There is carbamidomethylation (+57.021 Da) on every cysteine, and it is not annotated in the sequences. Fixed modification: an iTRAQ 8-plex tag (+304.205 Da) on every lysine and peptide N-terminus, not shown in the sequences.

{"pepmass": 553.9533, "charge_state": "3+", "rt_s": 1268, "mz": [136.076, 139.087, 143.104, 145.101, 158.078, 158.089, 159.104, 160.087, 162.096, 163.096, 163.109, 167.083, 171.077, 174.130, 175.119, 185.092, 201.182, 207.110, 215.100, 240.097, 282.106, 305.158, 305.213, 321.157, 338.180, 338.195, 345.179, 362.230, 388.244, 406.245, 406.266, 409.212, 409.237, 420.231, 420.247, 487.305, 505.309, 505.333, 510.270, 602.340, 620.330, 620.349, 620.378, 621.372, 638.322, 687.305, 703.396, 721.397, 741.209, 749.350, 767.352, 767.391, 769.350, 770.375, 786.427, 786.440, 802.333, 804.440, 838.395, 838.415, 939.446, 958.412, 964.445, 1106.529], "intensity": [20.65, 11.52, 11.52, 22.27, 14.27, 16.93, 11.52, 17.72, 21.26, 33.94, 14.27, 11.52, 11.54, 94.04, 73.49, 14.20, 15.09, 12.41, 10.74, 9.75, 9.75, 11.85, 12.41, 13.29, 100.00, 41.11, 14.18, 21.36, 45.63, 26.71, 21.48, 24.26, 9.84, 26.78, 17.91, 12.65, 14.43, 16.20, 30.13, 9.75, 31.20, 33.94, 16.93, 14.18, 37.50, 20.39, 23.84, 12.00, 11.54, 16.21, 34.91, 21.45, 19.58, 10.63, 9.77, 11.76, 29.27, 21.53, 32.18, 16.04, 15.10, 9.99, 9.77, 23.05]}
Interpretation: TVDTTAEQTSFR, probability 0.99
Formula: C63[13C]7H114N19[15N]O26
Calculated monoisotopic mass: 1658.8418 Da
Error: -2.3 ppm
Backbone bonds with an ion: 9 of 11
Taxon: Felis catus
Precursor neutral mass: 1658.838 Da
Order taken from the database: A6-E7, S10-F11
Fragment annotation: 175.12 [y1 +R] | 409.21 [y3 +SF] | 510.27 [y4 +T] | 638.32 [y5 +Q] | 838.42 [y7 +AE] | 939.45 [y8 +T] | 406.27 [b1 +T] | 505.33 [b2 +V] | 620.35 [b3 +D] | 721.40 [b4 +T] | 305.16 [y2-NH3] | 749.35 [y6-H2O] | 602.34 [b3-H2O] | 703.40 [b4-H2O] | 804.44 [b5-H2O] | 305.21 [intact tag]

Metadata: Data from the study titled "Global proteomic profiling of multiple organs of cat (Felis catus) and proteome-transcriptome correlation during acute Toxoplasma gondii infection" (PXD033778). The sample was obtained from Felis catus. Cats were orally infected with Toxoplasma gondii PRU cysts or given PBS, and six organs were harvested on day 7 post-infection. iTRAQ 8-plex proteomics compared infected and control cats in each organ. Recorded for this sample: time: 7 days post-infection. Protease: trypsin. Run on TripleTOF 5600.